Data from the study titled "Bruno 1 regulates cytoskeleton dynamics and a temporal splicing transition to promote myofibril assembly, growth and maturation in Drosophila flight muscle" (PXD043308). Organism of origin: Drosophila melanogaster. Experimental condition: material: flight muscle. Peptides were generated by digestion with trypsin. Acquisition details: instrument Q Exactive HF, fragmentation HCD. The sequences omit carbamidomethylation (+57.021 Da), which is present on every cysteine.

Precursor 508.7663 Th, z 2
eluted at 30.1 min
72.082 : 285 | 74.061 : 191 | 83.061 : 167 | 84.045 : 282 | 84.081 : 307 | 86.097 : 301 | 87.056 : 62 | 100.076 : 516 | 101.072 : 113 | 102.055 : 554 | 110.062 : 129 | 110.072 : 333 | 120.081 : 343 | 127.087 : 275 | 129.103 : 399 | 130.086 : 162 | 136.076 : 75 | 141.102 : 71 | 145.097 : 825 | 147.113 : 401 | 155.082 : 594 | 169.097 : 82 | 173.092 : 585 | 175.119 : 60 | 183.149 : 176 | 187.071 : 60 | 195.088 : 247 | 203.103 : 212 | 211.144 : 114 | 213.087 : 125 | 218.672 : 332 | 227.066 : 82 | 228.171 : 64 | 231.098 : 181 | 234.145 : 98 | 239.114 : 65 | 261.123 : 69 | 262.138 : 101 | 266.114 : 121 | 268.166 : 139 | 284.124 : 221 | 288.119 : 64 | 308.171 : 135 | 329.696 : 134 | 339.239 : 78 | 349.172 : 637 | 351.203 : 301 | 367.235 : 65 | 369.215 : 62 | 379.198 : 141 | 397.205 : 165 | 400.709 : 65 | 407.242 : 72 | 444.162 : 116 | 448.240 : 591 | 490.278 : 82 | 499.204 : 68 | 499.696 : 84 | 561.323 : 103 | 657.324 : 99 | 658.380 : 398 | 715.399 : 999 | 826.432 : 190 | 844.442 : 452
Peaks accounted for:
- 147.113: y1 +K
- 262.138: y2 +D
- 349.172: y3 +S
- 448.240: y4 +V
- 561.323: y5 +I
- 658.380: y6 +P
- 329.696: y6++
- 715.399: y7 +G
- 844.442: y8 +E
- 173.092: b2 +AT
- 129.103: y1-H2O
- 130.086: y1-NH3
- 826.432: y8-H2O
- 155.082: b2-H2O
- 284.124: b3-H2O
- 145.097: a2
- 183.149: internal PI-CO
- 187.071: internal EG
- 203.103: internal TE-CO
- 211.144: internal PI
- 213.087: internal TE-H2O
- 231.098: internal TE
- 268.166: internal GPI
- 288.119: internal TEG
- 367.235: internal GPIV
- 397.205: internal EGPI
- 72.082: immonium V
- 74.061: immonium T
- 84.045: immonium E-H2O
- 84.081: immonium K-NH3
- 86.097: immonium L/I
- 102.055: immonium E
Peptide call: ATEGPIVSDK
Confidence in the match: 99%
Mods: none
Formula: C43H73N11O17
Monoisotopic mass: 1015.5186 Da
Intensity explained: 68%
Backbone bonds with an ion: 8 of 9
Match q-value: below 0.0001